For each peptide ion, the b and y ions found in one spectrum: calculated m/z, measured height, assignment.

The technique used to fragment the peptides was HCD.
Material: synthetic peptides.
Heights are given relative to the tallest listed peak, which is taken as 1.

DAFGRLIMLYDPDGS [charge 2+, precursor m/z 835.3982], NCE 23
    106.050 (I=0.01) (y1)
    163.071 (I=0.01) (y2)
    187.071 (I=0.01) (b2)
    278.098 (I=0.02) (y3)
    375.151 (I=1.00) (y4)
    452.739 (I=0.01) (b8++)
    490.178 (I=0.62) (y5)
    509.281 (I=0.03) (b9++)
    547.262 (I=0.02) (b5)
    590.813 (I=0.01) (b10++)
    648.326 (I=0.03) (b11++)
    653.241 (I=0.21) (y6)
    660.346 (I=0.04) (b6)
    696.853 (I=0.02) (b12++)
    742.366 (I=0.03) (y13++)
    766.325 (I=0.14) (y7)
    773.430 (I=0.29) (b7)
    782.877 (I=0.05) (b14++)
    897.366 (I=0.17) (y8)
    904.471 (I=0.25) (b8)
    1010.450 (I=0.02) (y9)
    1017.555 (I=0.35) (b9)
    1180.618 (I=0.53) (b10)
    1295.645 (I=0.57) (b11)
    1336.657 (I=0.02) (y12)

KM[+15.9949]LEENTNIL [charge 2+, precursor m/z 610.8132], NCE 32
    132.102 (I=0.12) (y1)
    245.186 (I=0.20) (y2)
    276.138 (I=0.04) (b2)
    381.179 (I=0.05) (b6++)
    389.222 (I=0.10) (b3)
    431.702 (I=0.14) (b7++)
    488.724 (I=0.05) (b8++)
    518.264 (I=0.15) (b4)
    545.266 (I=0.07) (b9++)
    647.307 (I=0.21) (b5)
    761.350 (I=0.31) (b6)
    862.398 (I=0.28) (b7)
    976.440 (I=1.00) (b8)
    1089.525 (I=0.08) (b9)

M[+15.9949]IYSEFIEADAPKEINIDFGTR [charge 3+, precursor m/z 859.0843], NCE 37
    175.119 (I=0.22) (y1)
    261.127 (I=0.37) (b2)
    333.188 (I=0.09) (y3)
    424.190 (I=0.26) (b3)
    480.257 (I=1.00) (y4)
    595.283 (I=0.20) (y5)
    645.346 (I=0.15) (y11++)
    708.367 (I=0.09) (y6)
    822.410 (I=0.26) (y7)
    838.418 (I=0.05) (y15++)
    935.495 (I=0.30) (y8)
    968.494 (I=0.05) (y17++)
    1064.537 (I=0.27) (y9)
    1192.632 (I=0.13) (y10)
    1289.685 (I=0.69) (y11)
    1360.722 (I=0.34) (y12)
    1546.786 (I=0.15) (y14)
    1675.829 (I=0.14) (y15)
    1788.913 (I=0.05) (y16)

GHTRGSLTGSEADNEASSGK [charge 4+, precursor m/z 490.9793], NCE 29
    147.113 (I=0.14) (y1)
    195.088 (I=0.08) (b2)
    204.134 (I=0.20) (y2)
    291.166 (I=0.22) (y3)
    361.844 (I=0.07) (b11+++)
    378.198 (I=0.78) (y4)
    404.178 (I=0.07) (y8++)
    405.714 (I=0.16) (b8++)
    434.225 (I=0.42) (b9++)
    449.235 (I=1.00) (y5)
    477.741 (I=0.49) (b10++)
    504.894 (I=0.12) (b15+++)
    542.263 (I=0.96) (b11++)
    577.781 (I=0.49) (b12++)
    578.278 (I=0.52) (y6)
    596.290 (I=0.14) (b6)
    635.295 (I=0.55) (b13++)
    635.296 (I=0.55) (y19+++)
    683.310 (I=0.10) (y14++)
    692.316 (I=0.48) (b14++)
    692.321 (I=0.48) (y7)
    756.837 (I=0.10) (b15++)
    807.348 (I=0.13) (y8)

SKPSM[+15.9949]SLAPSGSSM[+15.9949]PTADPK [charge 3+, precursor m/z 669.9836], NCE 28
    147.113 (I=0.04) (y1)
    216.134 (I=0.11) (b2)
    244.166 (I=1.00) (y2)
    313.187 (I=0.02) (b3)
    314.669 (I=0.05) (y6++)
    317.647 (I=0.03) (b6++)
    359.193 (I=0.05) (y3)
    374.189 (I=0.04) (b7++)
    388.186 (I=0.03) (y7++)
    409.707 (I=0.06) (b8++)
    430.230 (I=0.03) (y4)
    431.702 (I=0.03) (y8++)
    458.234 (I=0.02) (b9++)
    475.218 (I=0.02) (y9++)
    503.729 (I=0.03) (y10++)
    530.261 (I=0.02) (b11++)
    531.277 (I=0.02) (y5)
    547.245 (I=0.02) (y11++)
    547.254 (I=0.02) (b5)
    573.777 (I=0.04) (b12++)
    595.772 (I=0.70) (y12++)
    617.293 (I=0.04) (b13++)
    628.330 (I=0.73) (y6)
    631.290 (I=0.08) (y13++)
    634.286 (I=0.07) (b6)
    690.810 (I=0.04) (b14++)
    731.348 (I=0.25) (y15++)
    747.371 (I=0.17) (b7)
    775.365 (I=0.11) (y7)
    818.408 (I=0.71) (b8)
    862.398 (I=0.11) (y8)
    882.893 (I=0.05) (b18++)
    896.908 (I=0.04) (y18++)
    931.419 (I=0.02) (b19++)
    949.430 (I=0.08) (y9)
    1002.492 (I=0.05) (b10)
    1006.451 (I=0.11) (y10)
    1059.514 (I=0.05) (b11)
    1093.483 (I=0.12) (y11)
    1146.546 (I=0.05) (b12)
    1190.536 (I=0.18) (y12)
    1233.578 (I=0.03) (b13)
    1380.613 (I=0.05) (b14)

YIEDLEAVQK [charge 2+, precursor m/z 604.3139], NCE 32
    147.113 (I=0.56) (y1)
    275.171 (I=0.30) (y2)
    277.155 (I=0.34) (b2)
    374.240 (I=0.14) (y3)
    445.277 (I=0.20) (y4)
    574.320 (I=0.22) (y5)
    687.404 (I=0.16) (y6)
    802.430 (I=0.25) (y7)
    931.473 (I=1.00) (y8)

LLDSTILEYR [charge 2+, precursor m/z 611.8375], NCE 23
    175.119 (I=0.12) (y1)
    227.175 (I=0.72) (b2)
    338.182 (I=0.19) (y2)
    342.202 (I=0.23) (b3)
    429.234 (I=0.08) (b4)
    467.225 (I=0.17) (y3)
    498.753 (I=0.03) (y8++)
    530.282 (I=0.14) (b5)
    555.295 (I=0.17) (y9++)
    580.309 (I=0.43) (y4)
    643.366 (I=0.17) (b6)
    693.393 (I=0.27) (y5)
    794.441 (I=0.22) (y6)
    881.473 (I=0.23) (y7)
    996.500 (I=1.00) (y8)
    1109.584 (I=0.10) (y9)

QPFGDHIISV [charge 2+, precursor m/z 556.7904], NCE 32
    118.086 (I=0.34) (y1)
    205.118 (I=1.00) (y2)
    226.119 (I=0.01) (b2)
    318.202 (I=0.06) (y3)
    341.651 (I=0.04) (b6++)
    398.193 (I=0.03) (b7++)
    430.208 (I=0.01) (b4)
    498.251 (I=0.02) (b9++)
    568.345 (I=0.02) (y5)
    682.294 (I=0.13) (b6)
    683.372 (I=0.11) (y6)
    740.394 (I=0.03) (y7)
    795.378 (I=0.07) (b7)
    887.462 (I=0.07) (y8)
    908.462 (I=0.01) (b8)
    984.515 (I=0.02) (y9)
    995.495 (I=0.01) (b9)

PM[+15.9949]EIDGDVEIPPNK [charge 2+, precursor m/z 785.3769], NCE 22
    245.095 (I=0.11) (b2)
    358.208 (I=0.04) (y3)
    374.138 (I=0.04) (b3)
    455.261 (I=1.00) (y4)
    487.222 (I=0.09) (b4)
    568.345 (I=0.04) (y5)
    602.249 (I=0.11) (b5)
    774.297 (I=0.09) (b7)
    796.456 (I=0.04) (y7)
    873.366 (I=0.03) (b8)
    968.505 (I=0.05) (y9)
    1002.408 (I=0.09) (b9)
    1083.532 (I=0.18) (y10)
    1115.493 (I=0.61) (b10)
    1325.658 (I=0.13) (y12)